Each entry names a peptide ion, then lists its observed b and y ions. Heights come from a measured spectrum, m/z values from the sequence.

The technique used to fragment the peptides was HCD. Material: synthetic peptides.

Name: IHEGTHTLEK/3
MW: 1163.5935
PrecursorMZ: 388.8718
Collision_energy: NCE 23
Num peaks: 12
147.1128 22 y1
251.1503 42 b2
276.1554 6 y2
338.1641 8 b6++
380.1928 22 b3
388.6879 39 b7++
393.2112 11 y7++
445.2299 8 b8++
457.7325 40 y8++
490.2871 20 y4
509.7513 30 b9++
526.2620 100 y9++

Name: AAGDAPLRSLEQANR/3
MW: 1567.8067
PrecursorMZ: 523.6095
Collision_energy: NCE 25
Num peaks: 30
143.0815 16 b2
175.1190 1 y1
200.1030 2 b3
244.6324 1 y4++
289.1619 1 y2
309.1537 1 y5++
315.1299 5 b4
360.1990 1 y3
376.7061 1 b8++
386.1670 3 b5
420.2221 1 b9++
476.7642 1 b10++
483.2198 1 b6
487.2623 1 y8++
488.2576 2 y4
541.2855 1 b11++
543.8044 1 y9++
592.3307 34 y10++
596.3038 1 b7
605.3148 1 b12++
617.3002 2 y5
627.8493 26 y11++
685.3628 10 y12++
713.8735 100 y13++
730.3842 1 y6
749.3920 14 y14++
817.4163 1 y7
839.4370 1 b9
952.5211 1 b10
1081.5636 1 b11

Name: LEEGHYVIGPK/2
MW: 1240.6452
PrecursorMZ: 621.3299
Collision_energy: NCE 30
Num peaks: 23
147.1128 17 y1
243.1339 78 b2
244.1656 31 y2
301.1870 57 y3
372.1765 11 b3
407.2345 22 y7++
414.2711 24 y4
414.6980 2 b7++
435.7452 28 y8++
500.2665 100 y9++
513.3395 18 y5
548.2771 3 b10++
564.7878 74 y10++
566.2569 16 b5
676.4028 38 y6
729.3203 15 b6
813.4617 25 y7
828.3887 20 b7
870.4832 46 y8
941.4727 15 b8
998.4942 12 b9
999.5258 68 y9
1128.5684 13 y10

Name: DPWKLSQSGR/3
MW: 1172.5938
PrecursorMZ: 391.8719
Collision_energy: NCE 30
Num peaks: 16
175.1190 15 y1
213.0870 11 b2
224.1192 1 y4++
232.1404 18 y2
319.1725 79 y3
388.2247 49 y7++
399.1663 5 b3
447.2310 27 y4
481.2643 34 y8++
527.2612 1 b4
529.7907 4 y9++
534.2631 65 y5
640.3453 4 b5
647.3471 100 y6
775.4421 23 y7
961.5214 1 y8

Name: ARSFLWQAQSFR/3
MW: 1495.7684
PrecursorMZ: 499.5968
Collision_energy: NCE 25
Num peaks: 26
158.0924 1 b3++
175.1190 5 y1
205.1133 1 y3++
228.1455 1 b2
269.1426 3 y4++
288.1686 1 b5++
304.6612 5 y5++
315.1775 1 b3
322.1874 5 y2
368.6905 3 y6++
381.2083 26 b6++
409.2194 24 y3
445.2376 13 b7++
461.7301 5 y7++
462.2459 11 b4
480.7561 7 b8++
537.2780 43 y4
544.7855 1 b9++
575.3300 94 b5
588.3015 1 b10++
608.3151 100 y5
736.3737 38 y6
761.4093 35 b6
889.4679 11 b7
922.4530 4 y7
960.5050 4 b8

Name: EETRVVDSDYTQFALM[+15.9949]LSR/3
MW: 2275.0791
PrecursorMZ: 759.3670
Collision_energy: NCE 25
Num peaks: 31
175.1190 8 y1
262.1510 21 y2
318.1809 6 y5++
353.6995 2 y6++
375.2350 16 y3
427.2336 13 y7++
491.2629 7 y8++
516.2357 14 b9++
516.2413 14 b4
522.2704 29 y4
541.7868 9 y9++
597.7673 8 b10++
615.3097 7 b5
635.3545 56 y5
648.2911 27 b11++
706.3916 86 y6
712.3204 12 b12++
714.3781 13 b6
785.8546 20 b13++
821.3732 8 b14++
829.4050 17 b7
853.4600 100 y7
877.9152 5 b15++
916.4371 5 b8
981.5186 38 y8
1031.4640 60 b9
1082.5663 16 y9
1194.5273 41 b10
1295.5750 19 b11
1423.6335 18 b12
1641.7391 2 b14

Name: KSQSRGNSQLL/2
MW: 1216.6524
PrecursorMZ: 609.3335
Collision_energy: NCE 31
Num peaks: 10
132.1019 14 y1
245.1860 17 y2
423.2148 12 b8++
487.2441 100 b9++
543.7861 78 b10++
587.3260 18 b5
758.3904 13 b7
973.4810 41 b9
1002.5327 19 y9
1089.5647 79 y10

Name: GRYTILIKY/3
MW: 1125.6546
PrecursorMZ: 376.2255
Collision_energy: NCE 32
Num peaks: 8
182.0812 17 y1
214.1299 39 b2
310.1761 100 y2
377.1932 17 b3
423.2602 22 y3
478.2408 91 b4
536.3442 9 y4
591.3250 29 b5

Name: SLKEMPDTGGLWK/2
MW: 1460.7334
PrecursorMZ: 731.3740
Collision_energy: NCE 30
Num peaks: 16
147.1128 29 y1
201.1234 13 b2
329.2183 5 b3
333.1921 21 y2
458.2609 34 b4
503.2976 16 y4
560.3191 4 y5
589.3014 26 b5
631.3159 58 y11++
661.3668 21 y6
873.4465 100 y8
902.4288 18 b8
1004.4870 45 y9
1129.5558 5 b11
1133.5295 48 y10
1261.6245 11 y11

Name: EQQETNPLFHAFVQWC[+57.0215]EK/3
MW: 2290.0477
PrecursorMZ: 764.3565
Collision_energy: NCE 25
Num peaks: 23
147.1128 4 y1
258.1085 34 b2
276.1554 1 y2
386.1670 2 b3
436.1860 5 y3
515.2096 2 b4
602.7820 11 y9++
622.2654 10 y4
676.3162 12 y10++
732.8583 6 y11++
750.3239 13 y5
781.3846 100 y12++
838.4061 55 y13++
849.3923 13 y6
888.9299 90 y14++
953.4512 71 y15++
996.4608 12 y7
1017.4805 67 y16++
1067.4979 10 y8
1072.9784 2 b17++
1204.5568 8 y9
1351.6252 5 y10
1561.7621 2 y12

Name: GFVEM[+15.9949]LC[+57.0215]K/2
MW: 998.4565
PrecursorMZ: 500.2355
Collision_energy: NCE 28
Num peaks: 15
147.1128 12 y1
205.0972 63 b2
304.1656 13 b3
307.1435 20 y2
348.6564 1 y5++
398.1906 42 y6++
420.2275 12 y3
433.2082 2 b4
471.7248 6 y7++
567.2629 29 y4
580.2436 2 b5
693.3276 2 b6
696.3055 94 y5
795.3739 100 y6
853.3583 2 b7

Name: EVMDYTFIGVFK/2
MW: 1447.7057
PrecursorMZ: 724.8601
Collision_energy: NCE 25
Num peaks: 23
147.1128 6 y1
229.1183 57 b2
294.1812 28 y2
360.1588 4 b3
393.2496 5 y3
450.2711 41 y4
475.1857 8 b4
487.7709 4 y8++
563.3552 22 y5
610.8046 14 y10++
638.2490 4 b5
660.3389 1 y11++
710.4236 43 y6
739.2967 2 b6
811.4713 82 y7
886.3651 2 b7
974.5346 61 y8
999.4492 2 b8
1056.4707 2 b9
1089.5615 81 y9
1155.5391 1 b10
1220.6021 100 y10
1319.6704 1 y11

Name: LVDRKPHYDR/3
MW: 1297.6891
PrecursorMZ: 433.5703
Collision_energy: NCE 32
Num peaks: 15
175.1190 56 y1
213.1598 7 b2
290.1459 8 y2
295.6377 8 y4++
344.1641 9 y5++
408.2116 5 y6++
423.7509 24 b7++
453.2092 44 y3
486.2621 38 y7++
543.7756 94 y8++
590.2681 22 y4
593.3098 100 y9++
612.3828 15 b5
687.3209 28 y5
815.4158 8 y6